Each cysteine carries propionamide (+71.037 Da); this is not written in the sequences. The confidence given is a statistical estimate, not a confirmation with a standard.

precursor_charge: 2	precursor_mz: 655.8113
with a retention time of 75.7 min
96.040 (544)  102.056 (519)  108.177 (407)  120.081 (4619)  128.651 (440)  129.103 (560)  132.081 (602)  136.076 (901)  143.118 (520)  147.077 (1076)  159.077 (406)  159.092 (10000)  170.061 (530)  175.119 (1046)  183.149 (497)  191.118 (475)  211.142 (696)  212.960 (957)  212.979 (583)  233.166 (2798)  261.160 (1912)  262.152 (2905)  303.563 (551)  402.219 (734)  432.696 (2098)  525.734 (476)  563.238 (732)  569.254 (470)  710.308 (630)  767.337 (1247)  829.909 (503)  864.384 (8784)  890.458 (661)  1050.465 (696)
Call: FLWPGFGEN[Deamidated]SR - very high, 98%
Chemical formula: C62H83N15O17 | Intensity explained: 76% | Backbone bonds with an ion: 7 of 10 | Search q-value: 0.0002 | From protein: Phosphoenolpyruvate carboxykinase, cytosolic [GTP] (PCK1, Q8HYZ4) | Residues: 525-535 | Neutral mass: 1309.608 Da
Annotation:
102.056  immonium E
120.081  immonium F
159.092  immonium W
175.119  y1
233.166  a2
261.160  b2
262.152  y2
432.696  y8^2
525.734  y9^2
563.238  y5
710.308  y6
767.337  y7
864.384  y8
1050.465  y9

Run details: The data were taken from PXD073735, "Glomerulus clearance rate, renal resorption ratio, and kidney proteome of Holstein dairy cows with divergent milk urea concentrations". Species of origin: Bos taurus. Sample conditions: strain: German Holstein; material: kidney cortex and medulla; medium: total mixed ration, 15% crude protein. The protease here was trypsin. Instrument for these spectra: Q Exactive HF.